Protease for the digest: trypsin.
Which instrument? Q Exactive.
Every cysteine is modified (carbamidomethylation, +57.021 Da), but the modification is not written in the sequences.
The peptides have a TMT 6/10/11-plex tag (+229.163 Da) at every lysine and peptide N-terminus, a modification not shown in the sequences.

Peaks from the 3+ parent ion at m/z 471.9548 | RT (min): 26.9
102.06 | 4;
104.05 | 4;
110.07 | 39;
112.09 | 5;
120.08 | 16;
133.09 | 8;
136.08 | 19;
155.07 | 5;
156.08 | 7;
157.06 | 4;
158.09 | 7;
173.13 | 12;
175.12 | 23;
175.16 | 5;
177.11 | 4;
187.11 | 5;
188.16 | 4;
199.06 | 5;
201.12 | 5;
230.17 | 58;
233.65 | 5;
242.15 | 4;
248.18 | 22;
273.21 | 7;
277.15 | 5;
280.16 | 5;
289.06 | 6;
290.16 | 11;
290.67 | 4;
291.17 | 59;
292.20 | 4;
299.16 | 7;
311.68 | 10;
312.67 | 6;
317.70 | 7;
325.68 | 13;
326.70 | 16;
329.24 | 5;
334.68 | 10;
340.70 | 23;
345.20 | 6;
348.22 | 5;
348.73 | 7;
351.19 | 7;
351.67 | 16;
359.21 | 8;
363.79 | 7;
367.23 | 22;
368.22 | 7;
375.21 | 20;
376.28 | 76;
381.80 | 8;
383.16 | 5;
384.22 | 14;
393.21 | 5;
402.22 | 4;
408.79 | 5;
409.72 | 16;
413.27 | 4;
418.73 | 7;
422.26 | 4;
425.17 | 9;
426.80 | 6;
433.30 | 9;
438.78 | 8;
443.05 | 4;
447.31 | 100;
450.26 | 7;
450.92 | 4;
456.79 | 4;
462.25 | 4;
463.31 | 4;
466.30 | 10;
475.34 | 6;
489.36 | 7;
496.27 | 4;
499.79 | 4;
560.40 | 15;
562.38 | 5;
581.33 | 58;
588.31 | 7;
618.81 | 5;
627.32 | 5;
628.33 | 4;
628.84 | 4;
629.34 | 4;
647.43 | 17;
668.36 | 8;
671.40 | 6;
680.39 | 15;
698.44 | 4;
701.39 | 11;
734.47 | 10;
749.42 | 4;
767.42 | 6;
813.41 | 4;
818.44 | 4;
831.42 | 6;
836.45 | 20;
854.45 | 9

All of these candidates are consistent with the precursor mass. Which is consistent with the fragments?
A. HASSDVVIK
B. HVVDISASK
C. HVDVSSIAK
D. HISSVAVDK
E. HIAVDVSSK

Answer: C
Matched ions (b and y): 3 for A, 8 for B, 15 for C, 2 for D and 3 for E.

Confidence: 99%
Ion assignments: 447.31 -> y2, 376.28 -> y1, 291.17 -> b3 2+, 581.33 -> b3, 230.17 -> intact tag, 110.07 -> imm. H, 340.70 -> b4 2+, 367.23 -> b1, 836.45 -> b6-H2O, 375.21 -> b5-H2O 2+, 647.43 -> y4, 560.40 -> y3, 680.39 -> b4, 384.22 -> b5 2+, 173.13 -> int(SI-CO), 734.47 -> y5, 466.30 -> b2, 854.45 -> b6, 418.73 -> b6-H2O 2+, 767.42 -> b5, 187.11 -> int(VS), 201.12 -> int(SI), 233.65 -> b2 2+, 749.42 -> b5-H2O